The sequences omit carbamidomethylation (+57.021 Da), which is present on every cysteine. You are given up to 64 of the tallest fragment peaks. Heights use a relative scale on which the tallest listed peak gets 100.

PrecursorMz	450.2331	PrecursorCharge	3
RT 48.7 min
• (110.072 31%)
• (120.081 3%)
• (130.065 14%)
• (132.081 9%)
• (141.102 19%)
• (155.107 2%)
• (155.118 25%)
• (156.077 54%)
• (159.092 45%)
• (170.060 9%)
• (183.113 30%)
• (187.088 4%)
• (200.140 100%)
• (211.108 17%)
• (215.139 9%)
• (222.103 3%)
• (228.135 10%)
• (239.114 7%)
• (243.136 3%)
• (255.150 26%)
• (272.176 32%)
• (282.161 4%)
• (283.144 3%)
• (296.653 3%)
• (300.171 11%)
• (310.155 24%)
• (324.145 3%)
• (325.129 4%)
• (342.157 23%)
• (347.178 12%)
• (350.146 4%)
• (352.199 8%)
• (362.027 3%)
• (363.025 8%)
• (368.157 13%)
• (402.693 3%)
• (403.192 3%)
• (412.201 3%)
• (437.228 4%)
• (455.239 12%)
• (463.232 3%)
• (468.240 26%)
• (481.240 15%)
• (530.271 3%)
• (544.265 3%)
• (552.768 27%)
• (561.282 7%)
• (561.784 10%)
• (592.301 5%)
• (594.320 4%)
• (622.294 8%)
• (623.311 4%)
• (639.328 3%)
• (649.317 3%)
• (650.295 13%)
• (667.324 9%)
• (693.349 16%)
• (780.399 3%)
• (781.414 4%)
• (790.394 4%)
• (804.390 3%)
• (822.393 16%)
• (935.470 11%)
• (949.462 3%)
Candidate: NIWLETHIWH (99%)
Chemical formula: C65H89N17O15; Theoretical neutral mass: 1347.6724 Da; Precursor mass error: +3.8 ppm; Bond coverage: 8 of 9; From protein: Ribonucleases P/MRP protein subunit POP1 (POP1, Q99575); Species: Homo sapiens; Stretches of unproven order: N1-I2
Ion assignments:
• (110.072 31%) (imm(H))
• (120.081 3%) (?)
• (130.065 14%) (?)
• (132.081 9%) (?)
• (141.102 19%) (?)
• (155.107 2%) (?)
• (155.118 25%) (?)
• (156.077 54%) (y1)
• (159.092 45%) (imm(W))
• (170.060 9%) (?)
• (183.113 30%) (?)
• (187.088 4%) (?)
• (200.140 100%) (a2)
• (211.108 17%) (b2-NH3)
• (215.139 9%) (LE-CO internal)
• (222.103 3%) (?)
• (228.135 10%) (b2)
• (239.114 7%) (TH internal)
• (243.136 3%) (LE internal)
• (255.150 26%) (?)
• (272.176 32%) (IW-CO internal)
• (282.161 4%) (?)
• (283.144 3%) (?)
• (296.653 3%) (y4++)
• (300.171 11%) (IW internal)
• (310.155 24%) (?)
• (324.145 3%) (y2-H2O)
• (325.129 4%) (?)
• (342.157 23%) (y2)
• (347.178 12%) (y5++)
• (350.146 4%) (ETH-H2O internal)
• (352.199 8%) (THI internal)
• (362.027 3%) (?)
• (363.025 8%) (?)
• (368.157 13%) (ETH internal)
• (402.693 3%) (y6-H2O++)
• (403.192 3%) (?)
• (412.201 3%) (?)
• (437.228 4%) (y3-H2O)
• (455.239 12%) (y3)
• (463.232 3%) (?)
• (468.240 26%) (y7++)
• (481.240 15%) (LETH internal)
• (530.271 3%) (?)
• (544.265 3%) (?)
• (552.768 27%) (?)
• (561.282 7%) (y8++)
• (561.784 10%) (y8++ isotope)
• (592.301 5%) (y4)
• (594.320 4%) (?)
• (622.294 8%) (?)
• (623.311 4%) (?)
• (639.328 3%) (?)
• (649.317 3%) (?)
• (650.295 13%) (?)
• (667.324 9%) (?)
• (693.349 16%) (y5)
• (780.399 3%) (?)
• (781.414 4%) (?)
• (790.394 4%) (?)
• (804.390 3%) (?)
• (822.393 16%) (y6)
• (935.470 11%) (y7)
• (949.462 3%) (?)

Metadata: The sample derives from Homo sapiens. Note that fragmentation was by HCD.